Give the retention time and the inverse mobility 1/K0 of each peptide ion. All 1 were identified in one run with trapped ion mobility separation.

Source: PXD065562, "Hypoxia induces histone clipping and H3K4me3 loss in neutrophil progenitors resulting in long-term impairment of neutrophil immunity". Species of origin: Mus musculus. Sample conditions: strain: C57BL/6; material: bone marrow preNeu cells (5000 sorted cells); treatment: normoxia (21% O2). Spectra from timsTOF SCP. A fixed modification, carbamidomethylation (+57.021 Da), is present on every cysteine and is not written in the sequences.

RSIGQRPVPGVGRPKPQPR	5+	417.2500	12.2	0.830